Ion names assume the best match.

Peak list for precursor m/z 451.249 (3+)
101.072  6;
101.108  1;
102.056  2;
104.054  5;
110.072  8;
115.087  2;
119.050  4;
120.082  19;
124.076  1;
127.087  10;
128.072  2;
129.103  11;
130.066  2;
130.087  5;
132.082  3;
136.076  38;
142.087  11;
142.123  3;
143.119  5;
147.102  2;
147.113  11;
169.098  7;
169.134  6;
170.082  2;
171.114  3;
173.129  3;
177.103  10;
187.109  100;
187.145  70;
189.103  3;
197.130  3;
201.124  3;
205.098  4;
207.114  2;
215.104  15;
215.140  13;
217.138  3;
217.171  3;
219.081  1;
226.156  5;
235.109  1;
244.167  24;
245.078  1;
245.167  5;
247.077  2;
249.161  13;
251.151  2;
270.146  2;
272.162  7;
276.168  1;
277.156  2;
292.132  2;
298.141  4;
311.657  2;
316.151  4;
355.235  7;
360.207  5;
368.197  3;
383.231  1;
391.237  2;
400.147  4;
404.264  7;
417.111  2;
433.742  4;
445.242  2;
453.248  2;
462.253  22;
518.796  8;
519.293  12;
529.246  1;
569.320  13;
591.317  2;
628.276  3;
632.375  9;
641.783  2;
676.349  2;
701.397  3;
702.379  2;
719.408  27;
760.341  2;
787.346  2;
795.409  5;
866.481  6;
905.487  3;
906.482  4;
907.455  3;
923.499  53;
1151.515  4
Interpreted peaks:
imm K 101.108
imm F 120.082
y1-H2O+ 129.103
y1-NH3+ 130.087
IG-CO internal 143.119
y1+ 147.113
IG internal 171.114
VT-CO internal 173.129
GF-CO internal 177.103
a2+ 187.109
TI-CO internal 187.145
TI-H2O internal 197.130
VT internal 201.124
GF internal 205.098
FS-CO internal 207.114
b2+ 215.104
TI internal 215.140
FS internal 235.109
TIG internal 272.162
GFS internal 292.132
b3-H2O+ 298.141
b3+ 316.151
y6++ 360.207
y3+ 404.264
y7++ 433.742
prec-H2O+++ 445.242
y8-H2O++ 453.248
y8++ 462.253
y9++ 518.796
y4+ 519.293
y10++ 569.320
y5+ 632.375
y6-H2O+ 701.397
y6-NH3+ 702.379
y6+ 719.408
y7+ 866.481
y8-H2O+ 905.487
y8+ 923.499
Likeliest peptide: DVTIGFSLDRTK
ID confidence: 99%
Mods: none
Chemical formula: C59H98N16O20
Share of listed intensity explained: 67%
From protein: Protein GPR107 (GPR107, Q5VW38)
Residues: 83-94
Neutral mass: 1350.725 Da

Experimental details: The origin of the sample is Homo sapiens. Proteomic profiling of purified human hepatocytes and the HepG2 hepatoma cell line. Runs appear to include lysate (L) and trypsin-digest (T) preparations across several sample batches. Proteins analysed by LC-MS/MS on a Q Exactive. The sample: method: Q Exactive, LC-MS/MS. Enzyme used for proteolysis: trypsin. Frag. method: HCD.